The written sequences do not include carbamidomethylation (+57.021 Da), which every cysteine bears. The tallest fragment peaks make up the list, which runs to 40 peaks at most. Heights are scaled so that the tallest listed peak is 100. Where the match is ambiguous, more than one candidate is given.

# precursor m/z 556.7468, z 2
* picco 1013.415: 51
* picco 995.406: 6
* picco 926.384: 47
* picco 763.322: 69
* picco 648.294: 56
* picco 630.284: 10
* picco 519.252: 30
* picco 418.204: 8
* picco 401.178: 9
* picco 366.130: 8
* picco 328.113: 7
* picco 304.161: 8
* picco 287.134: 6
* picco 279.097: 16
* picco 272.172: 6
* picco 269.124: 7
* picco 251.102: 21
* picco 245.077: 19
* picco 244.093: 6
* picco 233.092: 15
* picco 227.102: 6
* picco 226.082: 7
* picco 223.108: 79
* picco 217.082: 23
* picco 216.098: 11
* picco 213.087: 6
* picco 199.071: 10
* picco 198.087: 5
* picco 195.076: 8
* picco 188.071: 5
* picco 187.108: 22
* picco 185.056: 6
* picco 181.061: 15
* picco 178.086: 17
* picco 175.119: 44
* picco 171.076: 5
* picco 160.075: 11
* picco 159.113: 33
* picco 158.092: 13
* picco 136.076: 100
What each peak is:
| m/z | ion |
|---|---|
| 136.076 | immonium Y |
| 158.092 | y1-NH3 |
| 159.113 | a2 |
| 175.119 | y1 |
| 187.108 | b2 |
| 198.087 | int(TN-H2O) |
| 216.098 | int(TN) |
| 217.082 | int(DE-CO) |
| 223.108 | int(SY-CO) |
| 226.082 | int(NE-H2O) |
| 233.092 | int(SY-H2O) |
| 244.093 | int(NE) |
| 245.077 | int(DE) |
| 251.102 | int(SY) |
| 279.097 | int(YD) |
| 287.134 | y2-NH3 |
| 304.161 | y2 |
| 366.130 | int(SYD) |
| 401.178 | y3-NH3 |
| 418.204 | y3 |
| 519.252 | y4 |
| 630.284 | y5-H2O |
| 648.294 | y5 |
| 763.322 | y6 |
| 926.384 | y7 |
| 995.406 | y8-H2O |
| 1013.415 | y8 |
Peptide call: VSYDETNER 99%
Chemical formula: C45H69N13O20
Monoisotopic mass: 1111.4782 Da
Explained intensity: 87%
Backbone bonds with an ion: 8 of 8
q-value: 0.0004
Source protein: Mammalian ependymin-related protein 1 (MGAL_10B074171, A0A8B6D8H6)
Measured neutral mass: 1111.479 Da
Stretches of unproven order: none

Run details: The sample is from Mytilus galloprovincialis. Experimental condition: material: digestive gland. Proteolysis was carried out with trypsin. The measurements were made on LTQ Orbitrap Velos.